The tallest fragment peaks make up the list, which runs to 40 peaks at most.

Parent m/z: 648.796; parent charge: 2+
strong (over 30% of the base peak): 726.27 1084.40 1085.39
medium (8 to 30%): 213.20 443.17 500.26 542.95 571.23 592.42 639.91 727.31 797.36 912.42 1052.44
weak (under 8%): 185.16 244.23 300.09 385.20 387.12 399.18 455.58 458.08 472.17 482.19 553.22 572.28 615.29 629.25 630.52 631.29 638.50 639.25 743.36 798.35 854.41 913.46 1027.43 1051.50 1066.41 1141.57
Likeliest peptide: IVGDDAPGETWH
Probability correct: 99%
Mods: none; Calculated monoisotopic mass: 1295.5782 Da; Cleavages seen: 10 of 11; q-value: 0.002; Precursor neutral mass: 1295.577 Da; Specificity: one end was not made by the enzyme; Residues the ladder does not order: T10-W11
Peak identities: 185.16 -> a(2), 213.20 -> b(2), 385.20 -> b(4), 399.18 -> y(7)^2+, 443.17 -> y(3), 472.17 -> a(5), 482.19 -> b(5)-18, 500.26 -> b(5), 542.95 -> y(10)^2+, 553.22 -> b(6)-18, 571.23 -> b(6), 572.28 -> y(4), 592.42 -> y(11)^2+, 629.25 -> y(5), 639.91 -> precursor-18^2+, 726.27 -> y(6), 727.31 -> y(6) 13C, 797.36 -> y(7), 798.35 -> y(7) 13C, 854.41 -> b(9), 912.42 -> y(8), 913.46 -> y(8) 13C, 1027.43 -> y(9), 1066.41 -> y(10)-18, 1084.40 -> y(10), 1085.39 -> y(10) 13C, 1141.57 -> b(11)

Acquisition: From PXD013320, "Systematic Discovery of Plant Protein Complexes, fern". Biological source: Ceratopteris richardii. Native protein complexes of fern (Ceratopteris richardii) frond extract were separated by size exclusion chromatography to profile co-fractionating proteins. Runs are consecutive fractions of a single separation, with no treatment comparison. The sample: run type: fraction series; material: frond extract; extract: native extract, size exclusion chromatography. The peptides result from digestion with trypsin. The measurements were made on Orbitrap Fusion. Fragment masses are of low resolution, good to about 0.5 m/z.